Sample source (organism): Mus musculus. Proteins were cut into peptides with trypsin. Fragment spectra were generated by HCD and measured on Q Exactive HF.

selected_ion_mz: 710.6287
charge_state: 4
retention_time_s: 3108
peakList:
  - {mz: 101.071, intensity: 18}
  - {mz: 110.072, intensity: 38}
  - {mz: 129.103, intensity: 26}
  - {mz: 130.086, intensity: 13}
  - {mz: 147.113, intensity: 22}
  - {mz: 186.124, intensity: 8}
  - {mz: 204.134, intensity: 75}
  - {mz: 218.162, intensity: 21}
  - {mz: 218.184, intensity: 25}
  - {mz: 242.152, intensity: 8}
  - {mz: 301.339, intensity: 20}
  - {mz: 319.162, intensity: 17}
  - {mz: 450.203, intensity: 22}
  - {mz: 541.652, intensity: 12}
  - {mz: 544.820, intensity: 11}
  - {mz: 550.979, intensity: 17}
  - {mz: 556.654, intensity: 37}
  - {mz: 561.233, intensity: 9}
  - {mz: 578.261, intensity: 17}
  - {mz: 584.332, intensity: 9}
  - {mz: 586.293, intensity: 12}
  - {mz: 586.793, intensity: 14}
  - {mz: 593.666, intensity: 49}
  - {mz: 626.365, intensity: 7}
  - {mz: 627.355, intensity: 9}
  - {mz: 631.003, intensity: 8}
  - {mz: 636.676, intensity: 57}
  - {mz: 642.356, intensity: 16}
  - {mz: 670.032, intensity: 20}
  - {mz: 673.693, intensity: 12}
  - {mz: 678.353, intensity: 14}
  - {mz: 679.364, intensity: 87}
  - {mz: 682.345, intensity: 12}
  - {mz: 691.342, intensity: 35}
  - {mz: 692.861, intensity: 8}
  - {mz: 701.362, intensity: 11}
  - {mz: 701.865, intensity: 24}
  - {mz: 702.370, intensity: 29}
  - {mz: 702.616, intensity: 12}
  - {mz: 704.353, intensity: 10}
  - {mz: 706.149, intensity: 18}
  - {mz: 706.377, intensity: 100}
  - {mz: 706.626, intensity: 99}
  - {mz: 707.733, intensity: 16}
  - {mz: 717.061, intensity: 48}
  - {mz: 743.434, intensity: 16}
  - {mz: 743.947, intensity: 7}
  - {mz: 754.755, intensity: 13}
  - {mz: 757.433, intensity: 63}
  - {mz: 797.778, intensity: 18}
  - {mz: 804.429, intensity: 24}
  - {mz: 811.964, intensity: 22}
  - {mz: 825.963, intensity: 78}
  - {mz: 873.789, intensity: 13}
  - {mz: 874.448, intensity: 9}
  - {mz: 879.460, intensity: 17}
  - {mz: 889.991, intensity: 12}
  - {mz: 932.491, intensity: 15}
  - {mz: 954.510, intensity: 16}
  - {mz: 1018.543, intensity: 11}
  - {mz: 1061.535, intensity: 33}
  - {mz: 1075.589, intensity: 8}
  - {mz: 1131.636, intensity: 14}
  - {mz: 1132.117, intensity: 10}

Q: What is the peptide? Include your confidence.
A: LPERLVHSRPLSQHQEQILQMN(deam)GK
Assignment confidence: confident, 99%
Other contenders: none close

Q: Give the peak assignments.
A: 706.377 = precursor-NH3++++; 706.626 = precursor-NH3++++ M+1; 679.364 = b17+++; 825.963 = b14++; 204.134 = y2; 757.433 = b13++; 636.676 = b16+++; 593.666 = b15+++; 717.061 = b18+++; 110.072 = H immonium; 691.342 = y6; 1061.535 = y9; 129.103 = y1-H2O; 804.429 = y7; 147.113 = y1; 450.203 = y4; 101.071 = Q immonium; 550.979 = b14+++; 578.261 = y5; 879.460 = b22+++; 319.162 = y3; 954.510 = b16++; 932.491 = y8; 1131.636 = b19++; 586.793 = y10-H2O++ M+1; 754.755 = b19+++; 130.086 = y1-NH3; 586.293 = y10-H2O++; 889.991 = b15++; 1018.543 = b17++; 544.820 = b9++; 561.233 = y5-NH3; 186.124 = y2-H2O; 242.152 = internal QI

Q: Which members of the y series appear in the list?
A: y1, y2, y3, y4, y5, y6, y7, y8 and y9.

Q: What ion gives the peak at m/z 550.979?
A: The ion b14+++ accounts for m/z 550.979: the first 14 residues (LPERLVHSRPLSQH), charge 3+.

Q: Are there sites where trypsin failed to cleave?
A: Yes: after R4 (1 in all).